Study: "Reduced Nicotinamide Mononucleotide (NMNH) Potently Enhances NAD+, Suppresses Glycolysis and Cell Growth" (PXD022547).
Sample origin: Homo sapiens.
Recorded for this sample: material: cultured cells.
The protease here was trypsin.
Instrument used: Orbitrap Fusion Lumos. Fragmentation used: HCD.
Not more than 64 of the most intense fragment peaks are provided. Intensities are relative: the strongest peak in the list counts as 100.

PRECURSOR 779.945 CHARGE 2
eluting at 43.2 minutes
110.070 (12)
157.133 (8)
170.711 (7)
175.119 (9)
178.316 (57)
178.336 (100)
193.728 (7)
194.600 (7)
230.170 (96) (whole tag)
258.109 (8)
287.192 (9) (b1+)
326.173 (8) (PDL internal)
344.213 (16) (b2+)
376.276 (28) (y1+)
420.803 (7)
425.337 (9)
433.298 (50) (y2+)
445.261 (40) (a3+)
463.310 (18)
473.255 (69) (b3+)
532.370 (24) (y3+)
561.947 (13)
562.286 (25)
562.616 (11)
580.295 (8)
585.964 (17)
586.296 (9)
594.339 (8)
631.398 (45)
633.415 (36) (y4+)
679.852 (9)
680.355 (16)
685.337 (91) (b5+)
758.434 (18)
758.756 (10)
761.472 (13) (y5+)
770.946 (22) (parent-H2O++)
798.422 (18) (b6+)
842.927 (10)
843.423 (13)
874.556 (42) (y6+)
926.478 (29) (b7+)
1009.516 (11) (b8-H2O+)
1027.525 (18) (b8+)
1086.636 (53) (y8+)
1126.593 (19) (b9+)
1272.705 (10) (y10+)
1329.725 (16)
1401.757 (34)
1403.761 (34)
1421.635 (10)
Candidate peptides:
* (+229.16)-GGEPDLQTVGK(+229.16) | 99%
Formula: C62[13C]8H117N15[15N]2O22
Theoretical neutral mass: 1557.8768 Da
Protein match: Nucleolar GTP-binding protein 2 (GNL2, Q13823)
Location: 435-445
Order not shown by the fragments: P4-D5